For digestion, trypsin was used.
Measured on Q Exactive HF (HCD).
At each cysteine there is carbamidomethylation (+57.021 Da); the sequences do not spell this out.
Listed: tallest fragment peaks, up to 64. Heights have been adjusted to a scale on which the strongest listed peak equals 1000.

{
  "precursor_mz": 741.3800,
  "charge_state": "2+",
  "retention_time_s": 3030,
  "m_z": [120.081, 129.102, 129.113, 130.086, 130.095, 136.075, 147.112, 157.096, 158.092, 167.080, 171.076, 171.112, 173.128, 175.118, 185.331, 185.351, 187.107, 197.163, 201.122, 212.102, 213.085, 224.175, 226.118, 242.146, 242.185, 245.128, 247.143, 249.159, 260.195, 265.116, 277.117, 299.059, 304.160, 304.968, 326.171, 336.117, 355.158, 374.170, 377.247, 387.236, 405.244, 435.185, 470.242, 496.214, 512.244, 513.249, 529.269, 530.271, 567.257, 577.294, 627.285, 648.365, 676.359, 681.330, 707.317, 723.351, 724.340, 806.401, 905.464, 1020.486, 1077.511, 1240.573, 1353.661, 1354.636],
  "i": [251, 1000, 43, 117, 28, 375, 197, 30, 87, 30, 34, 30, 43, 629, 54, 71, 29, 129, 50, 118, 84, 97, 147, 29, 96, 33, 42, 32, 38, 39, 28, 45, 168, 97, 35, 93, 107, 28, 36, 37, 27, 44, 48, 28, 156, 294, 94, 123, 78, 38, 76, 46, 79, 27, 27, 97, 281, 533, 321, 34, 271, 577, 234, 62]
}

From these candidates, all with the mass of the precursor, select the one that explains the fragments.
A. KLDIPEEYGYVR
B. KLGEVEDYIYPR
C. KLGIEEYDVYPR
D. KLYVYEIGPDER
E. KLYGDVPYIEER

E, i.e. KLYGDVPYIEER. The matched b and y ions number 4 for A, 4 for B, 4 for C, 7 for D and 12 for E.

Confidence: 99%
Identified fragments:
- y1, 175.118
- y2, 304.160
- y6, 806.401
- y7, 905.464
- y8, 1020.486
- y9, 1077.511
- y10, 1240.573
- y11, 1353.661
- b2, 242.185
- b3, 405.244
- b5, 577.294
- b6, 676.359
- y1-NH3, 158.092
- b2-H2O, 224.175
- b3-H2O, 387.236
- a3, 377.247
- a6, 648.365
- YGD internal, 336.117
- YGDV internal, 435.185
- imm R, 129.113
- imm Y, 136.075